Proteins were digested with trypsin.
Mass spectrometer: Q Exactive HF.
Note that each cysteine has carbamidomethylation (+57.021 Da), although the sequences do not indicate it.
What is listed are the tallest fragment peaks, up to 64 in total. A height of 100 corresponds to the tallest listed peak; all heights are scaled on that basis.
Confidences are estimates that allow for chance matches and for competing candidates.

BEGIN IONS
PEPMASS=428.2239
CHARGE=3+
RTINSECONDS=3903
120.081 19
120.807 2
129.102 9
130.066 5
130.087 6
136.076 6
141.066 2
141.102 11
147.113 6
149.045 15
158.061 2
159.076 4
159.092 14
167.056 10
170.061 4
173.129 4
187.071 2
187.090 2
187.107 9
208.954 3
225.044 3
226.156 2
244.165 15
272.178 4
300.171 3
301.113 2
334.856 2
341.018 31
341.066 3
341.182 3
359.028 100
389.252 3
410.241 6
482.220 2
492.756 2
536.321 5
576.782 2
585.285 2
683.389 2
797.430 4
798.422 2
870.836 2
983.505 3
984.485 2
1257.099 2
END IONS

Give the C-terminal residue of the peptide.
Lysine, i.e. K.

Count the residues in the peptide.
10 residues in total.

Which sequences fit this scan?
1. LWGENFFNKK (confidence 99%)

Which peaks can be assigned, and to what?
{"imm. F": 120.081, "y1-H2O": 129.102, "y1-NH3": 130.087, "y1": 147.113, "imm. W": 159.092, "a2": 272.178, "b2": 300.171, "internal GEN": 301.113, "y3": 389.252, "y4": 536.321, "y9-NH3^2": 576.782, "y9^2": 585.285, "y5": 683.389, "y6": 797.430, "y8": 983.505}

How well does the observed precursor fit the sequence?
Taking 428.2241 as the calculated m/z, the error equals -0.6 ppm.

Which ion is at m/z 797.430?
That's y6 at m/z 797.430, in other words the last 6 residues (NFFNKK), charge 1+.